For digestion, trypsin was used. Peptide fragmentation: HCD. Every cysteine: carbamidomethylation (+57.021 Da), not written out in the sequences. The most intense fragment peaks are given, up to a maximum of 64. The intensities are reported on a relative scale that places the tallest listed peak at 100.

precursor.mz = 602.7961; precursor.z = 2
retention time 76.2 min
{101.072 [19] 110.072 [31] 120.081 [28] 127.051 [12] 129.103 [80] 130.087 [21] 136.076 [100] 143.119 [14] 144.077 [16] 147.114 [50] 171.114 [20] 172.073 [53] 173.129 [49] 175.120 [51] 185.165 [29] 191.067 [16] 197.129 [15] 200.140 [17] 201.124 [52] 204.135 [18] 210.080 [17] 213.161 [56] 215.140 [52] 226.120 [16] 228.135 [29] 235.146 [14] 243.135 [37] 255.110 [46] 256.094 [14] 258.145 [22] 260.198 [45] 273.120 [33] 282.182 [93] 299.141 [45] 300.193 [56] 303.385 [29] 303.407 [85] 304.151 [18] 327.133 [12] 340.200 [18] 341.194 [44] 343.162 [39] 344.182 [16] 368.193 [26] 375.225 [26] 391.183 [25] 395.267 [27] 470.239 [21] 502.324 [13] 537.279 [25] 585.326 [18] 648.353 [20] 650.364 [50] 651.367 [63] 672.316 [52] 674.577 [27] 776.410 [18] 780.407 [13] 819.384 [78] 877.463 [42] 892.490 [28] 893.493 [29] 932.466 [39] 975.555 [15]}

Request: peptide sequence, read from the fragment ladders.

Precursor m/z 602.7961, charge 2+, neutral mass 1203.578 Da.

y series, reading in from the C-terminus, initial value water plus a proton (19.018):
y1 147.114: +128.096 = K
y2 204.135: +57.021 = G
y3 341.194: +137.059 = H
y4 470.239: +129.045 = E
y6 672.316: +202.077 = a gap that could be A + M, or D + S, or T + T
y7 819.384: +147.068 = F
y8 932.466: +113.082 = L/I
Interval from the last y ion to the full peptide (MH+): 272.12 = a gap (residues unknown)

b series, read from the N-terminus, starting from a proton (1.007):
b2 172.073: +171.066 = a gap that could be G + N
b3 273.120: +101.047 = T

Together the steps give [171.066]TLF[202.077]EHGK, with each open stretch written as its mass. L is written for L/I.

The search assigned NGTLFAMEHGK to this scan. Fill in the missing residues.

171.066 = NG (calculated 171.064)
202.077 = AM (calculated 202.078)
Calculated mass 1203.571 Da; observed 1203.578 Da.

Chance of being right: 99%
Matched peaks: immonium H (110.072), immonium F (120.081), y1-H2O (129.103), y1-NH3 (130.087), a2 (144.077), y1 (147.114), b2 (172.073), y2 (204.135), b3-H2O (255.110), b3-NH3 (256.094), b3 (273.120), y3 (341.194), b4-H2O (368.193), y4 (470.239), y6 (672.316), y7 (819.384), y8 (932.466)